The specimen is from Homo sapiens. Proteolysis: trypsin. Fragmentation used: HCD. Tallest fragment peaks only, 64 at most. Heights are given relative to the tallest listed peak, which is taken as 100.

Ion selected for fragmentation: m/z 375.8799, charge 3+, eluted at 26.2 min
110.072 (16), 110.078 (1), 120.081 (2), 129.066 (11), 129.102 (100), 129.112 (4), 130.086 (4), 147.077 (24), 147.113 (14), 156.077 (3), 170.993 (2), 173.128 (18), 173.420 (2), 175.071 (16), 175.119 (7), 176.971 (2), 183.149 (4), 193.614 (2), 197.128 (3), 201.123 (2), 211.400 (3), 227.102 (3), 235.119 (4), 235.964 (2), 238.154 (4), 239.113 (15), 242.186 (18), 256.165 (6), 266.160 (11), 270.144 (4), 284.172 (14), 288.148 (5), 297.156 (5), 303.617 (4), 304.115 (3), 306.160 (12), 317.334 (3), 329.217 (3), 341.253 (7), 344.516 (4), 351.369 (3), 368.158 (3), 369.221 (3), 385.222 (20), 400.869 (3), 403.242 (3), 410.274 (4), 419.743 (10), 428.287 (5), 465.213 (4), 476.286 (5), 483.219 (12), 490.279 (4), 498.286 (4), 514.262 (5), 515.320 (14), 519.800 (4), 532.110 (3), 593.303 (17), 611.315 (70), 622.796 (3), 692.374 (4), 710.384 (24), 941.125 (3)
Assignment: SSIKVPETHK
Match probability: 99%
PTMs: none
Elemental formula: C49H84N14O16
Calculated mass: 1124.6190 Da
Mass error: -1.0 ppm
Explained intensity: 78%
From protein: Inactive tyrosine-protein kinase PEAK1 (PEAK1, Q9H792)
Residues: 405-414
Organism: Homo sapiens
Peaks accounted for: 147.113 y1, 284.172 y2, 385.222 y3, 514.262 y4, 611.315 y5, 306.160 y5^2+, 710.384 y6, 419.743 y7^2+, 476.286 y8^2+, 519.800 y9^2+, 175.071 b2, 515.320 b5, 129.102 y1-H2O, 130.086 y1-NH3, 266.160 y2-H2O, 593.303 y5-H2O, 297.156 y5-H2O^2+, 692.374 y6-H2O, 270.144 b3-H2O, 147.077 a2, 173.128 internal SI-CO, 197.128 internal VP, 201.123 internal SI, 227.102 internal PE, 239.113 internal TH, 242.186 internal IK, 329.217 internal SIK, 341.253 internal IKV, 368.158 internal ETH, 428.287 internal SIKV, 110.072 immonium H